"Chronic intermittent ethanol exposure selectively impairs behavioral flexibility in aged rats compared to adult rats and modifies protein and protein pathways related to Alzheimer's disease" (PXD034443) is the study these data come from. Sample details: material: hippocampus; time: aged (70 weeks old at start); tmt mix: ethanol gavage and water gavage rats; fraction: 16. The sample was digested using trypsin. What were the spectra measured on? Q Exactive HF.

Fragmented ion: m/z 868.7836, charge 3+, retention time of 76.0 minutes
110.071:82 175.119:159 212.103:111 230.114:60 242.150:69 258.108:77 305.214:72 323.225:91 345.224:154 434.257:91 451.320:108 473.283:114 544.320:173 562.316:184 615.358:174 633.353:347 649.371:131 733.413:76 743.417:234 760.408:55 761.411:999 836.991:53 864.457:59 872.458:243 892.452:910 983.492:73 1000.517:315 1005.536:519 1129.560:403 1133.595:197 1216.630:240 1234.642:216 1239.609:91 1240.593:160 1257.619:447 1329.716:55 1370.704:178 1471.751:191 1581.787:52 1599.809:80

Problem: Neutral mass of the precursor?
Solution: The neutral mass is 2603.329 Da, from (m/z − 1.00728) × 3.

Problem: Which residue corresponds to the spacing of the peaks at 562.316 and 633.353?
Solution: The match is alanine (A): gap 71.037, residue mass 71.037.

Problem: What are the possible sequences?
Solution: (tmtpro)-EQAQMLQTLQEQEQAAQGLR (99%)

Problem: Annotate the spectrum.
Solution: y1 at 175.119, y3 at 345.224, y4 at 473.283, y5 at 544.320, y6 at 615.358, y7 at 743.417, y8 at 872.458, y9 at 1000.517, y10 at 1129.560, y11 at 1257.619, y12 at 1370.704, y13 at 1471.751, y14 at 1599.809, b1 at 434.257, b2 at 562.316, b3 at 633.353, b4 at 761.411, b5 at 892.452, b6 at 1005.536, b7 at 1133.595, b8 at 1234.642, y9-NH3 at 983.492, y11-H2O at 1239.609, y11-NH3 at 1240.593, y14-H2O at 1581.787, b8-H2O at 1216.630, b9-H2O at 1329.716, a4 at 733.413, a5 at 864.457, internal QT-H2O at 212.103, internal QT at 230.114, internal LQ at 242.150, internal QE at 258.108, whole tag at 305.214

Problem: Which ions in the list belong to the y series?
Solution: y1, y3, y4, y5, y6, y7, y8, y9, y10, y11, y12, y13 and y14.

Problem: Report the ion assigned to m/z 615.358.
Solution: Ion y6 is the peak at m/z 615.358: the last 6 residues (AAQGLR), charge 1+.

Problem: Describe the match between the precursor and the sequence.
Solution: The mass error is -0.3 ppm, as the calculated m/z is 868.7839.

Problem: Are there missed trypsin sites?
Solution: Zero.